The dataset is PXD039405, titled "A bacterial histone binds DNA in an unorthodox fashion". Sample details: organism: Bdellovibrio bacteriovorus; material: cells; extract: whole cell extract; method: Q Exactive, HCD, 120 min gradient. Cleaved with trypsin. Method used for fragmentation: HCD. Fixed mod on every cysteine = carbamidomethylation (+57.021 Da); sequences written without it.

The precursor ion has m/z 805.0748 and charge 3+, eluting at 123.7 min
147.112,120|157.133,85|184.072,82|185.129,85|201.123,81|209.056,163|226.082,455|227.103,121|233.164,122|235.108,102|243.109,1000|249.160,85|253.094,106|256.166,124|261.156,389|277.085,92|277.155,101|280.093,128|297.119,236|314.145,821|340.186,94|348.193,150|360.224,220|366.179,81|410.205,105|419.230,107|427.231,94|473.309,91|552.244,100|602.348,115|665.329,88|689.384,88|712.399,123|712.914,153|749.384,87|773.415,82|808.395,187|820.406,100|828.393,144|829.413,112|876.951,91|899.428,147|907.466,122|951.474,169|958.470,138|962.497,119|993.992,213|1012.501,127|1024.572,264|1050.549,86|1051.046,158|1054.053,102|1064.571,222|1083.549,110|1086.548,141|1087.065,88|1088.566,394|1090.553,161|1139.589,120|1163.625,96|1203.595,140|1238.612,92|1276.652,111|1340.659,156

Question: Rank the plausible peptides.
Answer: NQALAYLADLHDPEIM[Oxidation]EIVNK 99%

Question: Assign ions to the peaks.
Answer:
147.112	y1
261.156	y2
360.224	y3
473.309	y4
602.348	y5
749.384	y6
1088.566	y9
1203.595	y10
1340.659	y11
820.406	y14^2+
876.951	y15^2+
958.470	y16^2+
993.992	y17^2+
1050.549	y18^2+
243.109	b2
314.145	b3
427.231	b4
1024.572	y9-CH4SO
1139.589	y10-CH4SO
1276.652	y11-CH4SO
226.082	b2-NH3
297.119	b3-NH3
410.205	b4-NH3
157.133	int(AL-CO)
185.129	int(AL)
227.103	int(PE)
235.108	int(AY)
249.160	int(YL-CO)
253.094	int(HD)
256.166	int(ALA)
277.085	int(M[Oxidation]E)
277.155	int(YL)
340.186	int(PEI)
348.193	int(LAY)
366.179	int(DLH)
419.230	int(ALAY)
1051.046	y18^2+ isotope